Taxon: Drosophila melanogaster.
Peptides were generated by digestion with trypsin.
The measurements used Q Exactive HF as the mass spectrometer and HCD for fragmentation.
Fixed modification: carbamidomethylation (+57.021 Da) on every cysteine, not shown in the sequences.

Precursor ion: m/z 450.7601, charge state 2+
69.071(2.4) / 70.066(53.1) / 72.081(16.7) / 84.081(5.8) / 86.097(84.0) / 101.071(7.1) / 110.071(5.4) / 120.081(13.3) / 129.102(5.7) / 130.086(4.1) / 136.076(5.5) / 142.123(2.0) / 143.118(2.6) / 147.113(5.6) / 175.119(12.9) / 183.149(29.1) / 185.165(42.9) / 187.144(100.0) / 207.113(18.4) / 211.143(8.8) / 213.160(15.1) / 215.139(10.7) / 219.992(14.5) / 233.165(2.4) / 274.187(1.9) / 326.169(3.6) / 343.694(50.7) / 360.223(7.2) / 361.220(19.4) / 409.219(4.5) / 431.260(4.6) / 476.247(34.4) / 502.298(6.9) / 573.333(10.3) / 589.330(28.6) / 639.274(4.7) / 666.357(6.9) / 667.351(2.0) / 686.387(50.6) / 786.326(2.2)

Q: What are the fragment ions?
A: y_1 +R at 175.119, y_2 +V at 274.187, y_3 +S at 361.220, y_4 +D at 476.247, y_5 +L at 589.330, y_6 +P at 686.387, y_6(2+) at 343.694, b_2 +TI at 215.139, a_2 at 187.144, int IP-28 at 183.149, int IP at 211.143, int PLD at 326.169, imm. P at 70.066, imm. V at 72.081, imm. L/I at 86.097

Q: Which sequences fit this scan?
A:
1. TIPLDSVR: 99%
Another precursor seems to contribute: IVLAAAGGVK [z=2] - y_1 at 147.113, b_2 at 213.160, y_4 at 360.223, y_5 at 431.260, y_6 at 502.298, y_7 at 573.333